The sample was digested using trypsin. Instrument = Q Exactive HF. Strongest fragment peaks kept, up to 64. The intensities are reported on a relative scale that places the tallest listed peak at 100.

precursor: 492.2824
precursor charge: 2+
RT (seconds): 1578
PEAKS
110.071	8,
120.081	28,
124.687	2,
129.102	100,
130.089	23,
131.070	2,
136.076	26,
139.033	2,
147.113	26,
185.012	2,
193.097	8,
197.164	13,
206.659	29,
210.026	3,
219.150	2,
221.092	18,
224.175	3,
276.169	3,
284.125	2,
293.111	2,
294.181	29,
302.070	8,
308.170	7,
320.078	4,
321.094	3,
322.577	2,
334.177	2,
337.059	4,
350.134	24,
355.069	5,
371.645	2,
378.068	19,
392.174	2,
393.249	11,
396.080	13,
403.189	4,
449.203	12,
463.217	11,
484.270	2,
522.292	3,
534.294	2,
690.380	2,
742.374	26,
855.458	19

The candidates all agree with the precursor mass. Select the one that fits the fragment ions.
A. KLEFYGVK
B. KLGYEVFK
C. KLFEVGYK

B, peptide KLGYEVFK.

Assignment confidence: 0.99
What each peak is: 129.10: y1-H2O, 294.18: y2, 120.08: imm. F, 136.08: imm. Y, 742.37: y6, 147.11: y1, 350.13: internal GYE, 855.46: y7, 449.20: internal GYEV, 463.22: internal LGYE, 393.25: y3, 276.17: y2-H2O, 522.29: y4, 224.18: b2-H2O, 690.38: b6, 334.18: y5-H2O++